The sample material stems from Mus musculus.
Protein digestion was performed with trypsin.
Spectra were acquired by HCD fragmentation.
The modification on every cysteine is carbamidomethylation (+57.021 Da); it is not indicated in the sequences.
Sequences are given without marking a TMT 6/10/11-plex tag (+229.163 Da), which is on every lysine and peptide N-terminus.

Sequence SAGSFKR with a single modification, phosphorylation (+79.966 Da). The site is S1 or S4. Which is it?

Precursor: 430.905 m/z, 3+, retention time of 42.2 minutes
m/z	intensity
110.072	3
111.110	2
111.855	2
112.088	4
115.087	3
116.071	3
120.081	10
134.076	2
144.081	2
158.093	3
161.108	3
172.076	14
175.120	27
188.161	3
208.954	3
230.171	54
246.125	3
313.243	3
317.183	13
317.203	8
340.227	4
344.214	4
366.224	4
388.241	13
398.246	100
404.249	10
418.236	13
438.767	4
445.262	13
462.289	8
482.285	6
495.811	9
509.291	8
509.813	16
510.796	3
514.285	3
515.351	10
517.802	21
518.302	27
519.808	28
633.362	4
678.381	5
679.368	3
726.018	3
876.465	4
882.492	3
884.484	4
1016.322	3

On the basis of b1 at 317.203, b2 at 388.241 and b3 at 445.262, the site that fits is S4, not S1. S4 is the modified position, so the peptide reads SAGS(+79.97)FKR.

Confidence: confident
Fragment ions: 112.088 = immonium R-NH3, 120.081 = immonium F, 158.093 = y1-NH3, 175.120 = y1, 230.171 = cleaved tag, 317.203 = b1, 340.227 = y3²⁺, 388.241 = b2, 398.246 = prec-H3PO4³⁺, 438.767 = y6-H3PO4²⁺, 445.262 = b3, 509.813 = b6-H3PO4²⁺, 514.285 = b4-H3PO4, 515.351 = y2-NH3